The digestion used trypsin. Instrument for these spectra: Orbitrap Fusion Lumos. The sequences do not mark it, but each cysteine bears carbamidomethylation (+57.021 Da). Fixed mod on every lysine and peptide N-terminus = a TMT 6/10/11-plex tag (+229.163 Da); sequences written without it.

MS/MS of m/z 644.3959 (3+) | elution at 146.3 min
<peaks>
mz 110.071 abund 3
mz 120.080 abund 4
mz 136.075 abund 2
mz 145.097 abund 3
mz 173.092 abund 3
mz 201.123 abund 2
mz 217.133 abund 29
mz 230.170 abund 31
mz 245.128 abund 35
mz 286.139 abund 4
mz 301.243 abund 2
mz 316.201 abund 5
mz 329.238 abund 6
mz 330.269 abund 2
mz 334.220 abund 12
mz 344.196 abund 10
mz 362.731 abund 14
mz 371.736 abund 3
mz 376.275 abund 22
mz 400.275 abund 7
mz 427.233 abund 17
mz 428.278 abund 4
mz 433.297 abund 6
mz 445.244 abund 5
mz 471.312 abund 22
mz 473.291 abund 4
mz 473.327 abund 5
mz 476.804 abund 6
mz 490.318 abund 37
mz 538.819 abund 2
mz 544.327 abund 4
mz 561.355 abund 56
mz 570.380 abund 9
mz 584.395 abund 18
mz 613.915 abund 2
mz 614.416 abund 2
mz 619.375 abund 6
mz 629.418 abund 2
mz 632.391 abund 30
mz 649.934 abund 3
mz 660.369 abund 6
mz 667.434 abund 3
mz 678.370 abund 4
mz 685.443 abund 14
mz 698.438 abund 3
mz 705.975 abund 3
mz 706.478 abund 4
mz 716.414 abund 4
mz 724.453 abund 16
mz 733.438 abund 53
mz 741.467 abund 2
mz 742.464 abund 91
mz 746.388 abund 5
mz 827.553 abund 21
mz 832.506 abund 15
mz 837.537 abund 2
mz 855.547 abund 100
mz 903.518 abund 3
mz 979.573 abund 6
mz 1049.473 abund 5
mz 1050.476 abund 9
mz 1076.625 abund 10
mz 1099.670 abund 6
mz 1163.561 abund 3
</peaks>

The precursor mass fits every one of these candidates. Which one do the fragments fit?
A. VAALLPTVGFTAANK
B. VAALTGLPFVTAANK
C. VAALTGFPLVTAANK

Option B. For the b and y ions, the match counts are 9 for A, 17 for B and 14 for C.

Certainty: 99%
Ion assignments:
  120.080 imm F
  145.097 int TA-CO
  173.092 int TA
  201.123 int VT
  217.133 int PF-CO
  230.170 cleaved tag
  245.128 int PF
  301.243 a1
  329.238 b1
  344.196 int PFV
  376.275 y1
  400.275 b2
  445.244 int PFVT
  471.312 b3
  473.291 y2-NH3
  490.318 y2
  538.819 y8++
  544.327 y3-NH3
  561.355 y3
  584.395 b4
  632.391 y4
  667.434 b5-H2O
  685.443 b5
  716.414 y5-NH3
  724.453 b6-H2O
  733.438 y5
  742.464 b6
  827.553 a7
  832.506 y6
  837.537 b7-H2O
  855.547 b7
  979.573 y7
  1076.625 y8
  1099.670 b9